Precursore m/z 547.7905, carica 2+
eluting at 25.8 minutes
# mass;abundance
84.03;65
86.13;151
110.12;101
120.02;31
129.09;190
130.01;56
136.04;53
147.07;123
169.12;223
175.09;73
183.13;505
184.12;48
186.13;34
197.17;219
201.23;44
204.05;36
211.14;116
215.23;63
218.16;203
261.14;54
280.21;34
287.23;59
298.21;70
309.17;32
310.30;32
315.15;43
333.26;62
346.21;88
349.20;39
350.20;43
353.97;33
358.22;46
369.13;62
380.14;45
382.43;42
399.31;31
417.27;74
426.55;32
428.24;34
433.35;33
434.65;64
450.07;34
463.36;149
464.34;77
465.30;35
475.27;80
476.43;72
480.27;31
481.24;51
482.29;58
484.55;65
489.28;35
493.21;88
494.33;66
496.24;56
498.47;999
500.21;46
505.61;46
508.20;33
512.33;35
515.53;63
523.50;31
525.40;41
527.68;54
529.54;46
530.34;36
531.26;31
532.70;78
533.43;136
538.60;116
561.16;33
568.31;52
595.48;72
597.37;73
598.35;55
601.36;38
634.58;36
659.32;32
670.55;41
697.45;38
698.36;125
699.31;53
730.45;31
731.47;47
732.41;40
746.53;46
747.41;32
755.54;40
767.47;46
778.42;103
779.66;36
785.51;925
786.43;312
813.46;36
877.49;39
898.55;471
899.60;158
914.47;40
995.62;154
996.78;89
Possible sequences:
1. VPISTTYDAK (0.99)
Elemental formula: C49H79N11O17
Error: +0.8 ppm
Explained intensity: 52%
Cleavages seen: 9 of 9
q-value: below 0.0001
Taxon: Toxoplasma gondii
Identified fragments: y1 +K 147.07; y2 +A 218.16; y3 +D 333.26; y4 +Y 496.24; y5 +T 597.37; y6 +T 698.36; y7 +S 785.51; y8 +I 898.55; y9 +P 995.62; b2 +VP 197.17; b8 877.49; y1-H2O 129.09; y2-NH3 201.23; y7-H2O 767.47; b5-H2O 480.27; a2 169.12; b5 or y9(2+) 498.47; prec-H2O(2+) 538.60; imm. L/I 86.13; imm. Y 136.04; y6 M+1 699.31; y7 M+1 786.43; y8 M+1 899.60; y9 M+1 996.78

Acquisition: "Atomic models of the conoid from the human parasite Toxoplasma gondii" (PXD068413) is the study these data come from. Sample: Toxoplasma gondii. Digestion enzyme: trypsin. Source instrument: Orbitrap Eclipse. The fragment scans are low resolution (about ±0.5 m/z).